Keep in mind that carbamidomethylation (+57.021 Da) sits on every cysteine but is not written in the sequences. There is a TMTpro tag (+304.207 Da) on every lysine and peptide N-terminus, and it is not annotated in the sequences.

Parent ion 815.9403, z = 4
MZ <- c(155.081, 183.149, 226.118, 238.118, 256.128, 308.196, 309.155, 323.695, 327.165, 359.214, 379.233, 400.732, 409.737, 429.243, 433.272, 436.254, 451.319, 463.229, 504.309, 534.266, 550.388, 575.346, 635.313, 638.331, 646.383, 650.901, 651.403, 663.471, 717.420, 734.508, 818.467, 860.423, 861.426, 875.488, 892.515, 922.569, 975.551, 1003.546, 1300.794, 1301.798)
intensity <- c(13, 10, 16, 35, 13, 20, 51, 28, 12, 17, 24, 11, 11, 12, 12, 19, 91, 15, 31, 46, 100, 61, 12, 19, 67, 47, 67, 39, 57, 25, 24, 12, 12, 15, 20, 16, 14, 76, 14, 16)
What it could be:
1) GAAAAATGQPGTAPAGT[+79.9663]PGAPPLAGMAIVK	0.60
2) GAAAAATGQPGT[+79.9663]APAGTPGAPPLAGMAIVK	0.25
Positional isomers that this scan does not fully resolve.
Observed mass: 3259.732 Da
Ions assigned for the first candidate: {"155.081": "PG internal", "226.118": "QP internal", "238.118": "PGT-H2O internal", "256.128": "PGT internal", "308.196": "PPL internal", "327.165": "PGTA internal", "379.233": "APPL internal", "433.272": "b(2)", "436.254": "PPLAG internal", "451.319": "y(1)", "504.309": "b(3)", "550.388": "y(2)", "575.346": "b(4)", "646.383": "b(5)", "650.901": "y(10)++", "651.403": "y(10)++ M+1", "663.471": "y(3)", "717.420": "b(6)", "734.508": "y(4)", "818.467": "b(7)", "875.488": "b(8)", "922.569": "y(6)", "975.551": "a(9)", "1003.546": "b(9)", "1300.794": "y(10)", "1301.798": "y(10) M+1"}

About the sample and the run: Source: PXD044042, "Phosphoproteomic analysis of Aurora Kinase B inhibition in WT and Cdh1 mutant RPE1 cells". Sample source (organism): Homo sapiens. The digest was prepared with trypsin. Note that the data were acquired on Orbitrap Eclipse with HCD fragmentation.